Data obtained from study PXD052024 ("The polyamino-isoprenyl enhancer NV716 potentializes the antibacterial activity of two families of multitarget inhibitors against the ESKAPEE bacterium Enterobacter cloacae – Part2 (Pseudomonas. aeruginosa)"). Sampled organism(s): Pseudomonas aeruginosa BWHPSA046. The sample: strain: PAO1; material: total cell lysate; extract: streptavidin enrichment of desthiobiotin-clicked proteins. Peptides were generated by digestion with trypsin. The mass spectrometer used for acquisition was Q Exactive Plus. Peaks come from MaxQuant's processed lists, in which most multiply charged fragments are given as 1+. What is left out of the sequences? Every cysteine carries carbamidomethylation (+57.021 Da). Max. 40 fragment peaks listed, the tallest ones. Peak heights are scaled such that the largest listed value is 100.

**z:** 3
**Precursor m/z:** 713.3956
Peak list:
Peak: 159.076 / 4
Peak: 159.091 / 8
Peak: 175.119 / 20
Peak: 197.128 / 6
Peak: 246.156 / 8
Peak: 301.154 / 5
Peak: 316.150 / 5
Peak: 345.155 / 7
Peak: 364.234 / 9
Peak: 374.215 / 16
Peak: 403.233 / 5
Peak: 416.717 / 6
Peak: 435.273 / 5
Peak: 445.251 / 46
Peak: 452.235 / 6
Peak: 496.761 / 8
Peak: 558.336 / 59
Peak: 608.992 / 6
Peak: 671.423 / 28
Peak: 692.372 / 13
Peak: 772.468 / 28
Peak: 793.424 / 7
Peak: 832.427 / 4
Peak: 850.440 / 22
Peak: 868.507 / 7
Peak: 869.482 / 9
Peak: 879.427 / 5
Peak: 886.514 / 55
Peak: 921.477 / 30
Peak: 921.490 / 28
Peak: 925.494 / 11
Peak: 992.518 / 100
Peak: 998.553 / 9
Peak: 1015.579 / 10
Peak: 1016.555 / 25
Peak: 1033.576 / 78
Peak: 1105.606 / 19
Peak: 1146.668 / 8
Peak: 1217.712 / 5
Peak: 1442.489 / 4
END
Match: IIHAADATGAAIFNTLLAQAR, confident
PTMs: none
Molecular formula: C95H156N28O28
Monoisotopic mass: 2137.1644 Da
Precursor mass error: +0.3 ppm
Share of listed intensity explained: 87%
Bond coverage: 16 of 20
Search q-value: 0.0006
Neutral mass: 2137.165 Da
Peaks accounted for: int TG = 159.076, y(1) = 175.119, y(2) = 246.156, b(3) = 364.234, y(3) = 374.215, int AAIF = 403.233, b(9)-18(2+) = 416.717, b(4) = 435.273, y(4) = 445.251, b(10)-18(2+) = 452.235, b(11)(2+) = 496.761, y(5) = 558.336, y(6) = 671.423, b(7) = 692.372, y(7) = 772.468, b(8) = 793.424, b(9)-18 = 832.427, b(9) = 850.440, y(8)-18 = 868.507, y(8)-17 = 869.482, y(8) = 886.514, b(10) = 921.477, b(11) = 992.518, y(9)-18 = 1015.579, y(9)-17 = 1016.555, y(9) = 1033.576, b(12) = 1105.606, y(10) = 1146.668, y(11) = 1217.712